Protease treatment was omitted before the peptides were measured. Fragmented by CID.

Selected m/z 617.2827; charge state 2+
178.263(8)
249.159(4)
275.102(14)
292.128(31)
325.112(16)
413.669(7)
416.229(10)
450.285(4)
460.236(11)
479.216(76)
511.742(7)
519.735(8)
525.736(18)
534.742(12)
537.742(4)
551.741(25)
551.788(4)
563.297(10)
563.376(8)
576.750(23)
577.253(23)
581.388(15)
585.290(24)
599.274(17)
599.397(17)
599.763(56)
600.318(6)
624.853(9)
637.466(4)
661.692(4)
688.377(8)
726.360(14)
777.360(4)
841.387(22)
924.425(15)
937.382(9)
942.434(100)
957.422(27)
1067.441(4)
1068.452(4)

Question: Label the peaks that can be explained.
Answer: 416.23: y3 +HLF | 563.30: y4 +F | 726.36: y5 +Y | 841.39: y6 +D | 942.43: y7 +T | 292.13: b2 +YQ | 534.74: b8(2+) | 924.43: y7-H2O | 275.10: b2-NH3 | 937.38: b7-H2O | 525.74: b8-H2O(2+)

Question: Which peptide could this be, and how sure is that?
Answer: YQTDYFHLF
Confidence: very strong, 99%

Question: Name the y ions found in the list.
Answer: y3, y4, y5, y6 and y7.

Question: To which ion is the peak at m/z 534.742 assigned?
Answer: m/z 534.742 corresponds to b8(2+), i.e. the first 8 residues (YQTDYFHL), charge 2+.

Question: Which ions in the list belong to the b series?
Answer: b2 and b8.